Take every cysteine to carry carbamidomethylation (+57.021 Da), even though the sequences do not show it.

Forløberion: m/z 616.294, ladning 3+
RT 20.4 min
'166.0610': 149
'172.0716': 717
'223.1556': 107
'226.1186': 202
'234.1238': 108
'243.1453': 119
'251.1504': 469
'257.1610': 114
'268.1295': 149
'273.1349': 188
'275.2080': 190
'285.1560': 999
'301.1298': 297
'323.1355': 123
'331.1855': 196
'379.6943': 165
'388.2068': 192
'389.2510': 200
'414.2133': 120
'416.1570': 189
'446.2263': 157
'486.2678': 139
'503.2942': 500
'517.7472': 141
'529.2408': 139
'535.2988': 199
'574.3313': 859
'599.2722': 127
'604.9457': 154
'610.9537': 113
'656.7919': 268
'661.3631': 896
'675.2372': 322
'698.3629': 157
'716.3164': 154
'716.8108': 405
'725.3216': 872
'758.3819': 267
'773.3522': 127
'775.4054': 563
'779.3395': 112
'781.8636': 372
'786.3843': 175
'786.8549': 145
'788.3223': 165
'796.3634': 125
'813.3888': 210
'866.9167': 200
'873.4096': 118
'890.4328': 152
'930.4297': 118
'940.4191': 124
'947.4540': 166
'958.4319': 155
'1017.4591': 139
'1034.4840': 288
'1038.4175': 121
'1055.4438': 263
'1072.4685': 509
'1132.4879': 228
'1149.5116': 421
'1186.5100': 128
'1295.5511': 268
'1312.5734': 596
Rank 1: NGLIHYDSGDNSANNKK, probability 99%
Mods: none; Elemental formula: C76H119N25O29; Share of listed intensity explained: 86%; Cleavages seen: 15 of 16; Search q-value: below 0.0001; Species: Flavobacterium johnsoniae; Measured neutral mass: 1845.860 Da
Interpreted peaks: b2 172.0716; int(IH-CO) 223.1556; int(NK) 243.1453; int(IH) 251.1504; a3 257.1610; b3-NH3 268.1295; int(HY-CO) 273.1349; y2 275.2080; b3 285.1560; int(HY) 301.1298; y6++ 331.1855; y7-NH3++ 379.6943; y7++ 388.2068; y3 389.2510; int(IHY) 414.2133; int(HYD) 416.1570; y4-NH3 486.2678; y4 503.2942; y10++ 517.7472; int(IHYD) 529.2408; b5 535.2988; y5 574.3313; y12++ 656.7919; y6 661.3631; b6 698.3629; y13-H2O++ 716.3164; y13-NH3++ 716.8108; y13++ 725.3216; y7-NH3 758.3819; y14-NH3++ 773.3522; y7 775.4054; y14++ 781.8636; b7-NH3 796.3634; b7 813.3888; y16++ 866.9167; y8-NH3 873.4096; y8 890.4328; y9-NH3 930.4297; b9-NH3 940.4191; y9 947.4540; y10-NH3 1017.4591; y10 1034.4840; b10-NH3 1055.4438; b10 1072.4685; y11-NH3 1132.4879; y11 1149.5116; b11 1186.5100; y12-NH3 1295.5511; y12 1312.5734

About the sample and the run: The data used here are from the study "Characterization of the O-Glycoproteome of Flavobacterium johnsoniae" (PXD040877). The sample analysed here came from Flavobacterium johnsoniae UW101. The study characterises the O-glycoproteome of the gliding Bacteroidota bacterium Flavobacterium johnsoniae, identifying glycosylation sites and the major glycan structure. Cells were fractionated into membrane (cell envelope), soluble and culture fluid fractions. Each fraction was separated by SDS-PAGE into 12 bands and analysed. Sample conditions: strain: UW101; extract: SDS-PAGE gel bands, trypsin digest. The digest was prepared with trypsin. Analysis was carried out on Orbitrap Fusion Lumos.